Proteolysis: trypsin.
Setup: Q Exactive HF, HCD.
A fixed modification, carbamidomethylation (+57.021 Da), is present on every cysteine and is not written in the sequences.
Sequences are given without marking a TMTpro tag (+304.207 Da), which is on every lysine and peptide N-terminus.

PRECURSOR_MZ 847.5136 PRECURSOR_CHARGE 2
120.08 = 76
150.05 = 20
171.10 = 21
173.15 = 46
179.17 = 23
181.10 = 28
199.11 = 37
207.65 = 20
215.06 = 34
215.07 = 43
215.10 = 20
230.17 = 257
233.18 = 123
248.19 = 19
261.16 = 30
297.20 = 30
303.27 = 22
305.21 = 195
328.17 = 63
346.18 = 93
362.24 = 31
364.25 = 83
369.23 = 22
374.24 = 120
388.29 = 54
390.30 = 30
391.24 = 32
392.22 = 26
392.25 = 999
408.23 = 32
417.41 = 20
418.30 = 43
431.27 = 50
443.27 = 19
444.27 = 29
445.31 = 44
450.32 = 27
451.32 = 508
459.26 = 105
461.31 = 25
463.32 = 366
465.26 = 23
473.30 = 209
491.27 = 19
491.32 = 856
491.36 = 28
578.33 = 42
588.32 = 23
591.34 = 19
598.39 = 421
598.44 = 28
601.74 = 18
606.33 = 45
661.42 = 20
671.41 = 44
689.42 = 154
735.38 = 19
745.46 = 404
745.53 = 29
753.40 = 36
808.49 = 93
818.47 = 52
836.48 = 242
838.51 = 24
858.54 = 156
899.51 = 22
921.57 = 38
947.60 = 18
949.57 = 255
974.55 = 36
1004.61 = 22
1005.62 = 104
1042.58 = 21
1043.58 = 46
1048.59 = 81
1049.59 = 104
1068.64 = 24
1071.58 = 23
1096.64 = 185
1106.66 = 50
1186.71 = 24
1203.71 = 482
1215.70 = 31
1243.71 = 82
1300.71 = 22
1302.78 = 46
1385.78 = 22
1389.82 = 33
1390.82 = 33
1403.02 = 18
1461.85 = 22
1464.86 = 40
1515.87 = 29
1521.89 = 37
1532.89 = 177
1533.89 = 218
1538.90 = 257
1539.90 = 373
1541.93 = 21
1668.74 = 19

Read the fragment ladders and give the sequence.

Given a precursor m/z of 847.5136 and a charge of 2+, the neutral mass equals 1693.013 Da.

In the y series, reading runs from the C-terminus and begins at water plus a proton (19.018):
y1 451.32: +432.30 = K(+304.21)
y2 598.39: +147.07 = F
y3 745.46: +147.07 = F
y4 858.54: +113.08 = L/I
y5 1005.62: +147.08 = F
y6 1106.66: +101.04 = T
y7 1203.71: +97.05 = P
y8 1302.78: +99.07 = V
Whole peptide (MH+) minus the last y ion: 391.24 = S with the terminal +304.21

b ladder as read from the N-terminus, with a proton (1.007) as the base:
b1 392.25: +391.24 = S with the terminal +304.21
b2 491.32: +99.07 = V
b4 689.42: +198.10 = possibly P + T
b5 836.48: +147.06 = F
b6 949.57: +113.09 = L/I
b7 1096.64: +147.07 = F
b8 1243.71: +147.07 = F
Interval from the last b ion to the full peptide (MH+ less H2O): 432.30 = K(+304.21)

The matched peptide is SVPTFLFFK, calculated mass 1693.010 Da. The steps do not tell L from I, so the letters chosen there are not shown by the ladders.

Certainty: 99%
Peak identities:
y1+: 451.32
y2+: 598.39
y3+: 745.46
y4+: 858.54
y5+: 1005.62
y6+: 1106.66
y7+: 1203.71
y8+: 1302.78
b1+: 392.25
b2+: 491.32
b4+: 689.42
b5+: 836.48
b6+: 949.57
b7+: 1096.64
b8+: 1243.71
b2-H2O+: 473.30
b4-H2O+: 671.41
b5-H2O+: 818.47
a1+: 364.25
a2+: 463.32
a4+: 661.42
a5+: 808.49
a6+: 921.57
a7+: 1068.64
p-H2O++: 838.51
PT-H2O internal: 181.10
PT internal: 199.11
FL internal: 261.16
PTF-H2O internal: 328.17
PTF internal: 346.18
FLF internal: 408.23
PTFL internal: 459.26
PTFLF internal: 606.33
PTFLFF internal: 753.40
immonium F: 120.08
tag ion: 305.21